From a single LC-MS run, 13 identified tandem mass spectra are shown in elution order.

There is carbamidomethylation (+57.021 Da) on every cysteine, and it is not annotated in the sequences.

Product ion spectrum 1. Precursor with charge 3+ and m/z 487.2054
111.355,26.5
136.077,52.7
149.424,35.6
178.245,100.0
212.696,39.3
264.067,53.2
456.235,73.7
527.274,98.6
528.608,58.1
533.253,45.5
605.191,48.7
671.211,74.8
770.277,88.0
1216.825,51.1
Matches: {"DCHEEVYAGSHR": "90%"}
Molecular formula: C59H86N20O22S
Calculated monoisotopic mass: 1458.5946 Da
Matched intensity: 46%
Order not fixed by the main ion series: D1-E5, G9-R12
Marked peaks:
  456.235 y4
  527.274 y5
  671.211 b5
  770.277 b6
  136.077 immonium Y

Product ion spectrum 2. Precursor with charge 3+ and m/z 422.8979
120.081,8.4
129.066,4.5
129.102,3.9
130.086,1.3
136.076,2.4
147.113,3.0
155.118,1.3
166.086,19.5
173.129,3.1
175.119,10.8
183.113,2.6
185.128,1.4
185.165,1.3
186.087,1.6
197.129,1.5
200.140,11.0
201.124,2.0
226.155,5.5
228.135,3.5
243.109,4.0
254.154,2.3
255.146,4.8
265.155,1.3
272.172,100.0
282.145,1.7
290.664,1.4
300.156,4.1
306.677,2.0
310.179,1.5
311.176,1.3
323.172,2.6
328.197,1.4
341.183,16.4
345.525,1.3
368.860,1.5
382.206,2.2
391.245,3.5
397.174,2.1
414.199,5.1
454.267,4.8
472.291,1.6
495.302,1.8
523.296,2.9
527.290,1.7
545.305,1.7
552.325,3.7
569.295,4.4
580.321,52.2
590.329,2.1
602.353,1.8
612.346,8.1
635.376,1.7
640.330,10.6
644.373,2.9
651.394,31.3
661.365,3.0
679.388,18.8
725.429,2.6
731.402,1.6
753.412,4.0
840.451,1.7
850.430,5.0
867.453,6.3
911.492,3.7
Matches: {"GANIADLPKDPR": "99%"}
Molecular formula: C54H91N17O18
Calculated monoisotopic mass: 1265.6728 Da
Matched intensity: 40%
Order not fixed by the main ion series: G1-A2, P8-D10
Marked peaks:
  175.119 y1
  272.172 y2
  612.346 y5
  306.677 y5²⁺
  725.429 y6
  840.451 y7
  911.492 y8
  129.066 b2
  243.109 b3
  255.146 y2-NH3
  300.156 internal IAD
  341.183 internal PKD
  414.199 internal NIAD
  454.267 internal DLPK

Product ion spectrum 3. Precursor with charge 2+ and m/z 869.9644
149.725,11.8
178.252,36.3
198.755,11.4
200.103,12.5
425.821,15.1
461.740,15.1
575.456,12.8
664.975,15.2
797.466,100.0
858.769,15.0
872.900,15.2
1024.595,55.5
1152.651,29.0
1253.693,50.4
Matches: {"AQSAQTQGVAPGAVANLR": "90%"}
Molecular formula: C72H123N25O25
Calculated monoisotopic mass: 1737.9122 Da
Matched intensity: 63%
Order not fixed by the main ion series: A1-Q2, S3-Q5, G8-A10, P11-R18
Marked peaks:
  797.466 y8
  1024.595 y11
  1152.651 y12
  1253.693 y13
  200.103 b2

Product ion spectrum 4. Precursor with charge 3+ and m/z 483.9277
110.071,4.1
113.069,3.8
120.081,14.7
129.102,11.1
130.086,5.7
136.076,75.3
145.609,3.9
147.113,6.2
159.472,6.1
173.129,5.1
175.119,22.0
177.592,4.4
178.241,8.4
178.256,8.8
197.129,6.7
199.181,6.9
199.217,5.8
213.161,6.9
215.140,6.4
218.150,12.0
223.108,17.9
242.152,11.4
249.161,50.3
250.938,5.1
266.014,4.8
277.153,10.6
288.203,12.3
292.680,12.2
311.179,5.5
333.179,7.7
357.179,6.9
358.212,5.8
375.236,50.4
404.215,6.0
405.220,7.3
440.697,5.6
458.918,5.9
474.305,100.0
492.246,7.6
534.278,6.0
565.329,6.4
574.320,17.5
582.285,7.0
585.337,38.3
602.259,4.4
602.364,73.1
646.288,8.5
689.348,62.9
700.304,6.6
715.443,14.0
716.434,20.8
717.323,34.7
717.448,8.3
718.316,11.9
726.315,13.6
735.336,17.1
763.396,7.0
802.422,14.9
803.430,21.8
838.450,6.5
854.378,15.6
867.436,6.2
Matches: {"ENKEYALQVSIR": "99%"}
Molecular formula: C63H104N18O21
Calculated monoisotopic mass: 1448.7623 Da
Matched intensity: 50%
Order not fixed by the main ion series: E1-A6
Marked peaks:
  175.119 y1
  288.203 y2
  375.236 y3
  474.305 y4
  602.364 y5
  715.443 y6
  735.336 b6
  358.212 y3-NH3
  585.337 y5-NH3
  292.680 y5-H2O²⁺
  177.592 b3-H2O²⁺
  646.288 b5-H2O
  717.323 b6-H2O
  242.152 internal LQ
  492.246 internal KEYA
  136.076 immonium Y

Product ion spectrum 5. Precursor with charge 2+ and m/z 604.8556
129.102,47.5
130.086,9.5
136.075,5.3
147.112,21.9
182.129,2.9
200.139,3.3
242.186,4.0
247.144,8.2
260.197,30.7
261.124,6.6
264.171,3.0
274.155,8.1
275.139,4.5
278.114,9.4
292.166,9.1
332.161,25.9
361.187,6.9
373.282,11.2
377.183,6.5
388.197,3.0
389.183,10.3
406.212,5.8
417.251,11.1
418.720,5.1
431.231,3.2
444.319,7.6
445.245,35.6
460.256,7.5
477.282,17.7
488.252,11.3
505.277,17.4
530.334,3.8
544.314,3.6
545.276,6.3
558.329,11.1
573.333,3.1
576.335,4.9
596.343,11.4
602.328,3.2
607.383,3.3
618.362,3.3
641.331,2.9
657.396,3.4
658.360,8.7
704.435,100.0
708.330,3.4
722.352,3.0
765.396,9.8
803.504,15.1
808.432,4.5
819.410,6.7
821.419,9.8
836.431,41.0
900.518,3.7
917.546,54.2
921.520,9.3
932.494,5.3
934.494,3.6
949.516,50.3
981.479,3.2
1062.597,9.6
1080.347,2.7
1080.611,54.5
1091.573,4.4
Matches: {"KYNVPYAIIK": "99%"}
Molecular formula: C59H93N13O14
Calculated monoisotopic mass: 1207.6965 Da
Matched intensity: 87%
Order not fixed by the main ion series: none
Marked peaks:
  147.112 y1
  260.197 y2
  373.282 y3
  444.319 y4
  607.383 y5
  704.435 y6
  803.504 y7
  917.546 y8
  1080.611 y9
  292.166 b2
  406.212 b3
  505.277 b4
  602.328 b5
  765.396 b6
  836.431 b7
  418.720 b7²⁺
  949.516 b8
  1062.597 b9
  129.102 y1-H2O
  130.086 y1-NH3
  242.186 y2-H2O
  900.518 y8-NH3
  274.155 b2-H2O
  275.139 b2-NH3
  388.197 b3-H2O
  389.183 b3-NH3
  488.252 b4-NH3
  819.410 b7-NH3
  932.494 b8-NH3
  264.171 a2
  477.282 a4
  808.432 a7
  921.520 a8
  596.343 precursor-NH3²⁺
  261.124 internal PY
  278.114 internal YN
  332.161 internal PYA
  377.183 internal YNV
  431.231 internal VPYA
  445.245 internal PYAI
  558.329 internal PYAII
  136.075 immonium Y

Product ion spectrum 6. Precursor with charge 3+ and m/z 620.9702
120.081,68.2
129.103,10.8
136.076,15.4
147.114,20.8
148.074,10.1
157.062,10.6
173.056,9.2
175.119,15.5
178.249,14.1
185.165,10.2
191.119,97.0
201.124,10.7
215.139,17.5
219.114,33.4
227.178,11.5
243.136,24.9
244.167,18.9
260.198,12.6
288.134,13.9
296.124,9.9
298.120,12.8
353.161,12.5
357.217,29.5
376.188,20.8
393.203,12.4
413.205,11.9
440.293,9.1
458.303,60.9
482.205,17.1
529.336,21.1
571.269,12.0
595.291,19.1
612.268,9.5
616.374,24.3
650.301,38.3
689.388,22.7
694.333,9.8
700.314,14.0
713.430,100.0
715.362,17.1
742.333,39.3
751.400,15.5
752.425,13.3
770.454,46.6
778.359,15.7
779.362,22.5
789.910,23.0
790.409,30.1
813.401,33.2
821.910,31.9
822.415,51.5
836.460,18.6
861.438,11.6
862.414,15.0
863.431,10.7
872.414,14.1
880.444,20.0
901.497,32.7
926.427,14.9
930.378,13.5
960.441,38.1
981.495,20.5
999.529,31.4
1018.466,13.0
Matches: {"AFGSAHEIM[Oxidation]MGPSAPTLK": "98%"}
Molecular formula: C81H129N21O25S2
Calculated monoisotopic mass: 1859.8910 Da
Matched intensity: 56%
Order not fixed by the main ion series: A1-F2, G3-H6, P15-T16
Marked peaks:
  147.114 y1
  260.198 y2
  458.303 y4
  529.336 y5
  616.374 y6
  713.430 y7
  357.217 y7²⁺
  770.454 y8
  901.497 y9
  821.910 y16²⁺
  219.114 b2
  571.269 b6
  700.314 b7
  813.401 b8
  960.441 b9
  129.103 y1-H2O
  440.293 y4-H2O
  789.910 y16-CH4SO²⁺
  191.119 a2
  243.136 internal EI
  353.161 internal GSAH
  120.081 immonium F
  790.409 y16-CH4SO²⁺+i
  822.415 y16²⁺+i

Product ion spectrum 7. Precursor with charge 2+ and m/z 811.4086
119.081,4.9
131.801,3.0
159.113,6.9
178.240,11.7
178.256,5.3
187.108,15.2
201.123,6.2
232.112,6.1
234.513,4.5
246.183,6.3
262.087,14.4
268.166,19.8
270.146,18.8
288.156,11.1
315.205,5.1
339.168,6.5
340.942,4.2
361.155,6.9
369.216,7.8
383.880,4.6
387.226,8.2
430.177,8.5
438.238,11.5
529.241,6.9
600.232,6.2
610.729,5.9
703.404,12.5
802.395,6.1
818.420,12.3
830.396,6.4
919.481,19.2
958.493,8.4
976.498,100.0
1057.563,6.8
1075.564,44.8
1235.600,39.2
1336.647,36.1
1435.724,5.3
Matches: {"VSVTCVGTDTQDIVK": "99%"}
Molecular formula: C67H116N18O26S
Calculated monoisotopic mass: 1620.8029 Da
Matched intensity: 78%
Order not fixed by the main ion series: V1-S2, T8-D9, T10-I13, V14-K15
Marked peaks:
  246.183 y2
  703.404 y6
  919.481 y8
  976.498 y9
  1075.564 y10
  1235.600 y11
  1336.647 y12
  1435.724 y13
  187.108 b2
  387.226 b4
  958.493 y9-H2O
  1057.563 y10-H2O
  268.166 b3-H2O
  369.216 b4-H2O
  529.241 b5-H2O
  159.113 a2
  201.123 internal VT
  262.087 internal TC
  270.146 internal SVT-H2O
  288.156 internal SVT
  361.155 internal VTC

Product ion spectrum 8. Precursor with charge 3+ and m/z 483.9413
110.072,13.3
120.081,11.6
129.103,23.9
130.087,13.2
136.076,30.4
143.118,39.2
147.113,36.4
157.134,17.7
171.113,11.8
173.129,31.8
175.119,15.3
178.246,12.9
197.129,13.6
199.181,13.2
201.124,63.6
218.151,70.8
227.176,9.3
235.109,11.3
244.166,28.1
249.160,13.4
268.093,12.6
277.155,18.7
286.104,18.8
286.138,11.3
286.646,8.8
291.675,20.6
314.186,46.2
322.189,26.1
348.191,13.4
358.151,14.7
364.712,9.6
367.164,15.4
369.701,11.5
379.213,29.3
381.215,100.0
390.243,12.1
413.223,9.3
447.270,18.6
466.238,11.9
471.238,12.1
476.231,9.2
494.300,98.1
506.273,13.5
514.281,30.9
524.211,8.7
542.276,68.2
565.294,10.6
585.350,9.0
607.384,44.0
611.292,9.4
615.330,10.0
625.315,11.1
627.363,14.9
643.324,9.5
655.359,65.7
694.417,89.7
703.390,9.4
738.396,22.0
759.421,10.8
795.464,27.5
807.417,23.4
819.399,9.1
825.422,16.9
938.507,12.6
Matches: {"ALHGYLTSLLYAK": "99%"}
Molecular formula: C69H108N16O18
Calculated monoisotopic mass: 1448.8028 Da
Matched intensity: 68%
Order not fixed by the main ion series: A1-H3
Marked peaks:
  147.113 y1
  218.151 y2
  381.215 y3
  494.300 y4
  607.384 y5
  694.417 y6
  795.464 y7
  322.189 b3
  379.213 b4
  542.276 b5
  655.359 b6
  129.103 y1-H2O
  130.087 y1-NH3
  201.124 y2-NH3
  738.396 b7-H2O
  369.701 b7-H2O²⁺
  825.422 b8-H2O
  938.507 b9-H2O
  157.134 a2
  514.281 a5
  627.363 a6
  199.181 internal LL-CO
  227.176 internal LL
  235.109 internal YA
  249.160 internal YL-CO
  277.155 internal YL
  348.191 internal LYA
  358.151 internal HGY
  390.243 internal LLY
  471.238 internal LHGY
  110.072 immonium H
  136.076 immonium Y

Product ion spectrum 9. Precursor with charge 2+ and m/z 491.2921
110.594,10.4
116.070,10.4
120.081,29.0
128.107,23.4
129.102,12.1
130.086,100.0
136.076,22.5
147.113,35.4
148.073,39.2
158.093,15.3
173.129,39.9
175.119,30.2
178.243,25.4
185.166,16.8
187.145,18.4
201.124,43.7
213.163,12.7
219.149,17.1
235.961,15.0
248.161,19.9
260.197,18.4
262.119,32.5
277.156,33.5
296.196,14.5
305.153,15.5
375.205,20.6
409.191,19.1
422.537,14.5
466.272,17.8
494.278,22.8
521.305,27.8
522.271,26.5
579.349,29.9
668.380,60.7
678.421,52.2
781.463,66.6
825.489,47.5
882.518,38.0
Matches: {"VTLFNFLK": "99%"}
Molecular formula: C49H76N10O11
Calculated monoisotopic mass: 980.5695 Da
Matched intensity: 53%
Order not fixed by the main ion series: N5-F6
Marked peaks:
  147.113 y1
  260.197 y2
  521.305 y4
  668.380 y5
  781.463 y6
  882.518 y7
  201.124 b2
  129.102 y1-H2O
  130.086 y1-NH3
  296.196 b3-H2O
  173.129 a2
  262.119 internal FN
  375.205 internal LFN
  409.191 internal FNF
  522.271 internal LFNF
  120.081 immonium F

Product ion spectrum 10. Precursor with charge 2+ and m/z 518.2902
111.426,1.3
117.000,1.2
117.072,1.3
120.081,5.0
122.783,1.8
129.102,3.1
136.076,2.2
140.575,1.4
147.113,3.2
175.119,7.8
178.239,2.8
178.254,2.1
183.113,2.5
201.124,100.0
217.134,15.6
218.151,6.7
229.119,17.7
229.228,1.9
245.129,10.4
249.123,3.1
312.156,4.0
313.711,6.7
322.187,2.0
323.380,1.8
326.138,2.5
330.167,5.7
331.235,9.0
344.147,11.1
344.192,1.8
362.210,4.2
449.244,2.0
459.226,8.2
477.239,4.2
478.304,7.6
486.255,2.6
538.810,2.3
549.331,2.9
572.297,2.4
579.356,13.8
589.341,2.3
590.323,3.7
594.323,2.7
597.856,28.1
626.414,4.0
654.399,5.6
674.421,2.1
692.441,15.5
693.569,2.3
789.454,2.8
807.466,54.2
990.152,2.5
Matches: {"DLDLTFLAK": "99%"}
Molecular formula: C48H78N10O15
Calculated monoisotopic mass: 1034.5648 Da
Matched intensity: 67%
Order not fixed by the main ion series: D1-L2
Marked peaks:
  147.113 y1
  218.151 y2
  331.235 y3
  478.304 y4
  579.356 y5
  692.441 y6
  807.466 y7
  229.119 b2
  344.147 b3
  129.102 y1-H2O
  674.421 y6-H2O
  789.454 y7-H2O
  326.138 b3-H2O
  201.124 a2
  249.123 internal TF
  312.156 internal DLT-H2O
  330.167 internal DLT
  362.210 internal LTF
  477.239 internal DLTF
  120.081 immonium F

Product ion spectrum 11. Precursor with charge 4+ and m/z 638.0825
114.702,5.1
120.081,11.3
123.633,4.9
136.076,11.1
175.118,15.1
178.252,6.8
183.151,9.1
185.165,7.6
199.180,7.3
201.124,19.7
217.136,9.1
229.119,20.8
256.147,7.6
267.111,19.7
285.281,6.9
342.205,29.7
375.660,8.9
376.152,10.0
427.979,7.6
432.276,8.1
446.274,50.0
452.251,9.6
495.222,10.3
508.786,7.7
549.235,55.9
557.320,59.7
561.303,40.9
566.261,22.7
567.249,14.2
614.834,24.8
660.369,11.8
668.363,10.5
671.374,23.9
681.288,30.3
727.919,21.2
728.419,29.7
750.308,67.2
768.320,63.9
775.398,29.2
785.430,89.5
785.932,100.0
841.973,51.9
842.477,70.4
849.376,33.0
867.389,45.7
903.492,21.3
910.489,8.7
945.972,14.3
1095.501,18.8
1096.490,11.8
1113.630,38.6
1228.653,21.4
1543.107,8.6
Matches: {"HEIDADSVIDLIDPLKDVDGLTR": "99%"}
Molecular formula: C110H181N29O40
Calculated monoisotopic mass: 2548.3021 Da
Matched intensity: 83%
Order not fixed by the main ion series: H1-E2, I3-D4, G20-T22
Marked peaks:
  175.118 y1
  446.274 y4
  561.303 y5
  660.369 y6
  775.398 y7
  903.492 y8
  452.251 y8²⁺
  508.786 y9²⁺
  1113.630 y10
  557.320 y10²⁺
  1228.653 y11
  614.834 y11²⁺
  671.374 y12²⁺
  727.919 y13²⁺
  785.430 y14²⁺
  841.973 y15²⁺
  267.111 b2
  495.222 b4
  566.261 b5
  681.288 b6
  768.320 b7
  867.389 b8
  1095.501 b10
  750.308 b7-H2O
  375.660 b7-H2O²⁺
  849.376 b8-H2O
  201.124 internal ID-CO
  229.119 internal ID
  342.205 internal IDL
  668.363 internal PLKDVD
  728.419 y13²⁺+i
  785.932 y14²⁺+i
  842.477 y15²⁺+i

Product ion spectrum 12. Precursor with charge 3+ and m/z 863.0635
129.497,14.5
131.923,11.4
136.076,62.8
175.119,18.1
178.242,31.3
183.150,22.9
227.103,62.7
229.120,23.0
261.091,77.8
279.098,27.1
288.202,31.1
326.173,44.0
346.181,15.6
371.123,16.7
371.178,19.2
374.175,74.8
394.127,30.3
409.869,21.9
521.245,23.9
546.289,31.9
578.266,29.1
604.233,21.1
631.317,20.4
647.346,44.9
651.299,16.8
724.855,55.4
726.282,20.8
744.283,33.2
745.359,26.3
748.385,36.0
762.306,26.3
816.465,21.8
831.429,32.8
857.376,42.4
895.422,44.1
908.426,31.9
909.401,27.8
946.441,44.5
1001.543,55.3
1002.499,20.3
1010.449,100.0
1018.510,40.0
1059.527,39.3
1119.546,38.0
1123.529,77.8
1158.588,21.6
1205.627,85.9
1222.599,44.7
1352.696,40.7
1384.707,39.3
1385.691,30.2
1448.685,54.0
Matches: {"[Gln->pyro-Glu]-QVYDDGTLYTPEVLDM[Oxidation]TTEELR": "99%"}
Molecular formula: C112H171N25O43S
Calculated monoisotopic mass: 2586.1683 Da
Matched intensity: 54%
Order not fixed by the main ion series: Q1-Y3, G6-T7, L8-T10, P11-E12
Marked peaks:
  175.119 y1
  288.202 y2
  546.289 y4
  647.346 y5
  748.385 y6
  895.422 y7
  1010.449 y8
  1123.529 y9
  1222.599 y10
  1448.685 y12
  724.855 y12²⁺
  374.175 b3
  604.233 b5
  762.306 b7
  1384.707 y12-CH4SO
  744.283 b7-H2O
  346.181 a3
  857.376 precursor-NH3³⁺
  227.103 internal PE
  229.120 internal EV
  279.098 internal YD
  326.173 internal PEV
  394.127 internal YDD
  136.076 immonium Y

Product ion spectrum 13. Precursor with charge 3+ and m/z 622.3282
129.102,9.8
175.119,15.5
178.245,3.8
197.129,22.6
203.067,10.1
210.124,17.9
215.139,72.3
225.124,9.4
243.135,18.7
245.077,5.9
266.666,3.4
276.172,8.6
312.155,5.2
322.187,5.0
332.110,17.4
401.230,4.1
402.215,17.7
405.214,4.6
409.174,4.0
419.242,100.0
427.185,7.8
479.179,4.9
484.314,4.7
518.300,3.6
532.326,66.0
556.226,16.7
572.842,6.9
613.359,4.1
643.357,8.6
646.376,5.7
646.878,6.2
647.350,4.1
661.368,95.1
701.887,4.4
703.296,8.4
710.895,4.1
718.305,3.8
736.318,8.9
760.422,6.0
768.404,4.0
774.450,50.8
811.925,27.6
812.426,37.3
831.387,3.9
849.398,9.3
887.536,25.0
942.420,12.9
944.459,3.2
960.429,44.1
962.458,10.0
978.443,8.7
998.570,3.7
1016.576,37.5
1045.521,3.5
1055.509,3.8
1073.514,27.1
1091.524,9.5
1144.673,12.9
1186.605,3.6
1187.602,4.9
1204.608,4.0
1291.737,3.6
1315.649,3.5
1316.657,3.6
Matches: {"ELSDEFKELLELPFR": "99%"}
Molecular formula: C86H133N19O27
Calculated monoisotopic mass: 1863.9618 Da
Matched intensity: 90%
Order not fixed by the main ion series: E1-L2
Marked peaks:
  175.119 y1
  322.187 y2
  419.242 y3
  210.124 y3²⁺
  532.326 y4
  266.666 y4²⁺
  661.368 y5
  774.450 y6
  887.536 y7
  1016.576 y8
  1144.673 y9
  572.842 y9²⁺
  1291.737 y10
  646.376 y10²⁺
  710.895 y11²⁺
  768.404 y12²⁺
  811.925 y13²⁺
  243.135 b2
  849.398 b7
  978.443 b8
  1091.524 b9
  1204.608 b10
  401.230 y3-H2O
  402.215 y3-NH3
  643.357 y5-H2O
  998.570 y8-H2O
  701.887 y11-H2O²⁺
  225.124 b2-H2O
  312.155 b3-H2O
  427.185 b4-H2O
  556.226 b5-H2O
  703.296 b6-H2O
  831.387 b7-H2O
  960.429 b8-H2O
  1073.514 b9-H2O
  1186.605 b10-H2O
  1315.649 b11-H2O
  215.139 a2
  203.067 internal SD
  245.077 internal DE
  276.172 internal FK
  332.110 internal SDE
  405.214 internal EFK
  479.179 internal SDEF
  484.314 internal KELL
  518.300 internal FKEL
  646.878 y10²⁺+i
  812.426 y13²⁺+i
  1187.602 b10-H2O+i
  1316.657 b11-H2O+i

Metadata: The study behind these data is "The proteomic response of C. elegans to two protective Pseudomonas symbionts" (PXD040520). Species: Caenorhabditis elegans. The study asks how two protective Pseudomonas isolates from the natural C. elegans microbiota change the host proteome. Wild-type worms were raised on peptone-free medium plates with lawns of P. lurida MYb11, P. fluorescens MYb115 or the control E. coli OP50, and were harvested as young adults, with four biological replicates per diet. Proteins were cut into peptides with trypsin. Tandem mass spectra were obtained on Orbitrap Fusion Lumos by means of HCD fragmentation.